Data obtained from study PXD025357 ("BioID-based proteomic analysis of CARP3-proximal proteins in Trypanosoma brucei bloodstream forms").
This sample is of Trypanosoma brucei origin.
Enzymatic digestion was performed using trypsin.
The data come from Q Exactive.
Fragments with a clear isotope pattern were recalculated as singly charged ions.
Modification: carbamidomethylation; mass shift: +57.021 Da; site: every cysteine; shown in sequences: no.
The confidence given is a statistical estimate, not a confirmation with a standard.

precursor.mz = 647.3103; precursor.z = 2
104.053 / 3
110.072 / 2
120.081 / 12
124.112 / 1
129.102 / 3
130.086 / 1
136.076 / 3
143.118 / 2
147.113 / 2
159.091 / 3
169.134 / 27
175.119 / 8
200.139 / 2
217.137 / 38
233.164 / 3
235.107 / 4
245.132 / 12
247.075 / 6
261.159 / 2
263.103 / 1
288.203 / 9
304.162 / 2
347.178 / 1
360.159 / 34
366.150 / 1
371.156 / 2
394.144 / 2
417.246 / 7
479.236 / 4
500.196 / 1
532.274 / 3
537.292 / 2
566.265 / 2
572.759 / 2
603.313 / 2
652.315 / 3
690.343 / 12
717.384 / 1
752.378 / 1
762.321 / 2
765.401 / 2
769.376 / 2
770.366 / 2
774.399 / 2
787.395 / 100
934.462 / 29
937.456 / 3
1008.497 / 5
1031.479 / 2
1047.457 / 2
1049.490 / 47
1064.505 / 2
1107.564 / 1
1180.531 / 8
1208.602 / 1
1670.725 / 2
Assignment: IMDFPSADEIR - high
Mods: none
Molecular formula: C56H88N14O19S
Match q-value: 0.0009
From protein: Kinesin-like protein (Tb10.61.1750, Q388B7)
Location: 511-521
Observed mass: 1292.606 Da
Ion assignments: 104.053 (Imm-M), 120.081 (Imm-F), 175.119 (y1), 217.137 (a2), 235.107 (DF-28 internal), 245.132 (b2), 247.075 (MD internal), 263.103 (DF internal), 288.203 (y2), 360.159 (b3), 371.156 (PSAD internal), 394.144 (MDF internal), 417.246 (y3), 500.196 (PSADE internal), 532.274 (y4), 603.313 (y5), 690.343 (y6), 770.366 (y7-17), 787.395 (y7), 934.462 (y8), 1031.479 (y9-18), 1049.490 (y9), 1180.531 (y10)